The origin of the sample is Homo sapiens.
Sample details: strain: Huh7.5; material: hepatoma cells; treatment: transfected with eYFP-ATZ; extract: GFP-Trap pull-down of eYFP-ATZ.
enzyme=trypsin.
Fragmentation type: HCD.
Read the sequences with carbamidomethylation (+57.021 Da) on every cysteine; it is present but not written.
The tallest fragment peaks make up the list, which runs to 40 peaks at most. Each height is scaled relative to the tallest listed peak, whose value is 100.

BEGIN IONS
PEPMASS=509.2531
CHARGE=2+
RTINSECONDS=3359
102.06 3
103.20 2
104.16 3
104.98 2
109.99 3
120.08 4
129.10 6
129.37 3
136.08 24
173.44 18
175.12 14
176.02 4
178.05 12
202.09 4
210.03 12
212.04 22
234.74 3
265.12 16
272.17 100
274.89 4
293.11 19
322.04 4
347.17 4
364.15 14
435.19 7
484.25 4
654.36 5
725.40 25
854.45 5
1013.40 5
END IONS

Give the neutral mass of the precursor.
Mass (neutral) 1016.492 Da, computed as (m/z − 1.00728) × 2.

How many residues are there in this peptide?
9 residues.

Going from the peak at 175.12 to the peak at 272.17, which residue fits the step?
Between the peaks lies a gap of 97.05, matching proline (P), for which the residue mass is 97.05.

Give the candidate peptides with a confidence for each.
{"YEAAVPDPR": "secure, 99%"}

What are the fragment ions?
Imm-E 102.06, Imm-Y 136.08, y1 175.12, a2 265.12, y2 272.17, b2 293.11, b3 364.15, b4 435.19, y4 484.25, y6 654.36, y7 725.40, y8 854.45

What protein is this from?
Beta-1,4-glucuronyltransferase 1 (B4GAT1, O43505), residues 163 to 171.